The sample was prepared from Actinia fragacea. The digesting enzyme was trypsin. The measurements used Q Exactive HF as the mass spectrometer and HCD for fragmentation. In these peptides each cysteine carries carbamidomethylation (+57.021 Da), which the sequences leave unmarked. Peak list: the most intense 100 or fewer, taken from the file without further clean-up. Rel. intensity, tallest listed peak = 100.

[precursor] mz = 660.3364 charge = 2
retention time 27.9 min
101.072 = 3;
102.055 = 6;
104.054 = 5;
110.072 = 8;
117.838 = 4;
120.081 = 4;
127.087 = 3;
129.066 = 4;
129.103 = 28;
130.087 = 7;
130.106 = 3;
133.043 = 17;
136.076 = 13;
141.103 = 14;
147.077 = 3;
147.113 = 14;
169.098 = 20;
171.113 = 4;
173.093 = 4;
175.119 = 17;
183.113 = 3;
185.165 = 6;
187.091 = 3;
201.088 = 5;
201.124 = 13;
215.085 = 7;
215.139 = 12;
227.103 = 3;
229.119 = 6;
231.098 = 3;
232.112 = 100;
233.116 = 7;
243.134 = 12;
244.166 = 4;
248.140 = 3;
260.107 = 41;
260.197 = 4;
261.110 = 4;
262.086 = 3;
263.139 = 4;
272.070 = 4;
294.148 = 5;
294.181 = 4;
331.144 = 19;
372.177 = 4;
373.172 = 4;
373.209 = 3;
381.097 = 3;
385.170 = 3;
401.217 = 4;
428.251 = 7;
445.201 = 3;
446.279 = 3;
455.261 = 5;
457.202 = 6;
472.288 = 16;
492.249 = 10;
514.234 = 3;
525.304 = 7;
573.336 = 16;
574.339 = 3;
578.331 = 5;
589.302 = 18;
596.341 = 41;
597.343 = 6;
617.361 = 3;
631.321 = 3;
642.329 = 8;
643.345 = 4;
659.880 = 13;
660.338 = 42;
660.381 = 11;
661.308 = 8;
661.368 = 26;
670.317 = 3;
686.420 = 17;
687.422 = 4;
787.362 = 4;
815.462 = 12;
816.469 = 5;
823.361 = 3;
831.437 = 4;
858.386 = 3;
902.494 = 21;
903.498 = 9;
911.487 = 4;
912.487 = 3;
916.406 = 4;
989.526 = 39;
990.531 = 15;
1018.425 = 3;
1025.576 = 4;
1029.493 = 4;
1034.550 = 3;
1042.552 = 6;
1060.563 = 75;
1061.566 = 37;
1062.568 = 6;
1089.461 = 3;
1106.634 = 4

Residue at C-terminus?
Arginine, symbol R.

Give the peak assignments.
175.119 = y1+; 472.288 = y4+; 573.336 = y5+; 686.420 = y6+; 815.462 = y7+; 902.494 = y8+; 989.526 = y9+; 1060.563 = y10+; 260.107 = b2+; 331.144 = b3+; 455.261 = y4-NH3+; 1042.552 = y10-H2O+; 133.043 = a1+; 232.112 = a2+; 660.338 = parent++; 171.113 = int(VA); 183.113 = int(TV-H2O); 201.124 = int(TV); 215.139 = int(IT); 243.134 = int(EI); 102.055 = imm E; 233.116 = a2+ M+1; 261.110 = b2+ M+1; 574.339 = y5+ M+1; 687.422 = y6+ M+1; 816.469 = y7+ M+1; 903.498 = y8+ M+1; 990.531 = y9+ M+1; 1061.566 = y10+ M+1; 1062.568 = y10+ M+2

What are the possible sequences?
CVASSEITPTVR (secure, 99%)

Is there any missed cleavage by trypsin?
No.

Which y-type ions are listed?
y1, y4, y5, y6, y7, y8, y9 and y10.

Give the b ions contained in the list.
b2 and b3.

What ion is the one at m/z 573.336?
What appears at m/z 573.336 is y5+, namely the last 5 residues (TPTVR), charge 1+.